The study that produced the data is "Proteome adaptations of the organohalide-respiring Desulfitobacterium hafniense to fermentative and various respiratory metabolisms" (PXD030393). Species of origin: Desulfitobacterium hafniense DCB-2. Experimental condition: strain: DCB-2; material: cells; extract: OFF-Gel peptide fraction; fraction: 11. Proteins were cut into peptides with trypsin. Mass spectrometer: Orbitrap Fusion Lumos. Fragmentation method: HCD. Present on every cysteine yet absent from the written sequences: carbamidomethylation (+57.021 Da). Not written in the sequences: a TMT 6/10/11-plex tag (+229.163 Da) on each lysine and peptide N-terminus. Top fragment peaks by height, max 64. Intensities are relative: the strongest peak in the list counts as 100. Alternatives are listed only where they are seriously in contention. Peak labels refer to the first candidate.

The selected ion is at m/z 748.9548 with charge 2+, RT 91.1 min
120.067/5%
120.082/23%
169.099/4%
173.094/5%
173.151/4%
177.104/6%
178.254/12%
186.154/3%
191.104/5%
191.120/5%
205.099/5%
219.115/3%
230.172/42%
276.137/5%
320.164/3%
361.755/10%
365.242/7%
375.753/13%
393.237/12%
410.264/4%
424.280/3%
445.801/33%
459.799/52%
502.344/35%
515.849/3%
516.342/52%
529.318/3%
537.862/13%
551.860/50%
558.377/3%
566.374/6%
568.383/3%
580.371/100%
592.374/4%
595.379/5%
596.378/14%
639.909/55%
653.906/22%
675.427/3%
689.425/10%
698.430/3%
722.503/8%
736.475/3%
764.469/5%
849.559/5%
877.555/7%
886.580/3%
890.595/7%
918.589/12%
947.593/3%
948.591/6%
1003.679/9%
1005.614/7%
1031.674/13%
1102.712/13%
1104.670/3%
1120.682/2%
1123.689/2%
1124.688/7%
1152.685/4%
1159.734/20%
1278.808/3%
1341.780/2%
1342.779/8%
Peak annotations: y1 +T 120.067, y2 +A 191.104, y9 1104.670, b1 +Y 393.237, b4 +KPA 918.589, b5 +L 1031.674, b5^2+ 516.342, b6 +A 1102.712, b6^2+ 551.860, b7 +G 1159.734, b7^2+ 580.371, b8^2+ +F 653.906, b9^2+ +A 689.425, y2-H2O 173.094, y3-H2O 320.164, a1 365.242, a2 722.503, a4 890.595, a5 1003.679, int. PA 169.099, int. GF-CO 177.104, int. FA-CO 191.120, int. GF 205.099, int. FA 219.115, int. AGF 276.137, imm(F) 120.082, intact tag 230.172
Proposed peptides: {"YKPALAGFAT": "confident"}
Mods: only the fixed ones; Chemical formula: C66[13C]8H115N13[15N]2O17; Calculated monoisotopic mass: 1495.8804 Da; Error: +9.7 ppm; Matched intensity: 56%; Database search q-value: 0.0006; Protein: Urocanate reductase (Dhaf_4309, B8FUP4); Location: 242-251; Neutral mass: 1495.895 Da; Order not fixed by the main ion series: K2-A4